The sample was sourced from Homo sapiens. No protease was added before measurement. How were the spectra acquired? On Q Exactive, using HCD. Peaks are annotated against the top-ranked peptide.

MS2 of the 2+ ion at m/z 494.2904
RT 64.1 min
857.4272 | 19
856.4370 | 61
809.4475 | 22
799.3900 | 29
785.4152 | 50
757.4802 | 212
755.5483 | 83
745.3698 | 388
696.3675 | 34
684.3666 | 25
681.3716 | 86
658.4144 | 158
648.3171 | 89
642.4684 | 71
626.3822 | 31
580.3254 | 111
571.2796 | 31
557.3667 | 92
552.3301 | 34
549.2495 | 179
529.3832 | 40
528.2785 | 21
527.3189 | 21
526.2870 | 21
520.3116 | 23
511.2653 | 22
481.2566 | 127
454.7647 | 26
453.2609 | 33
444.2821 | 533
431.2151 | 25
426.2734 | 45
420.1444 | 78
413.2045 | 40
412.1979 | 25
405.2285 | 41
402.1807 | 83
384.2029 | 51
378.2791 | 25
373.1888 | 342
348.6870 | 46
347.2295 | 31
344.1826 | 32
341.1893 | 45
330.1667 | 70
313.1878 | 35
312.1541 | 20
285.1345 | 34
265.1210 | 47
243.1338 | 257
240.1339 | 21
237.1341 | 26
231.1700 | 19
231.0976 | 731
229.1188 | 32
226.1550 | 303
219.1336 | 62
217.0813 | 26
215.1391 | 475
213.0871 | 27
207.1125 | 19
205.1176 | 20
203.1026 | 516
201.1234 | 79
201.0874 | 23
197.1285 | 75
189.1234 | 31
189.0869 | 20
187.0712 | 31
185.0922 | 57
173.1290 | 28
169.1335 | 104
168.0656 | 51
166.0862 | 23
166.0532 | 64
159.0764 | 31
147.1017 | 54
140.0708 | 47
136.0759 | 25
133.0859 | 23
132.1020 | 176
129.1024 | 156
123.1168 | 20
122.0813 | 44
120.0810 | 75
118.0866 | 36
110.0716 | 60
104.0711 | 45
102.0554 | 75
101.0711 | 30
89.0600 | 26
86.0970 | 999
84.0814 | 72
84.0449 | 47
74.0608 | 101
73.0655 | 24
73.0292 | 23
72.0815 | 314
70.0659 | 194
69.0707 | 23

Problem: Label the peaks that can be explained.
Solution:
- 132.1020: y1
- 219.1336: y2
- 347.2295: y3
- 444.2821: y4
- 557.3667: y5
- 658.4144: y6
- 757.4802: y7
- 231.0976: b2
- 330.1667: b3
- 431.2151: b4
- 201.1234: y2-H2O
- 426.2734: y4-H2O
- 213.0871: b2-H2O
- 312.1541: b3-H2O
- 413.2045: b4-H2O
- 526.2870: b5-H2O
- 74.0608: a1
- 203.1026: a2
- 197.1285: TL-H2O internal
- 215.1391: TL internal
- 226.1550: PK internal
- 229.1188: EV internal
- 313.1878: PKS internal
- 70.0659: immonium P
- 72.0815: immonium V
- 84.0449: immonium E-H2O
- 84.0814: immonium K-NH3
- 86.0970: immonium L/I
- 102.0554: immonium E

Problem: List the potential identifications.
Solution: TEVTLPKSI
Confidence: 99%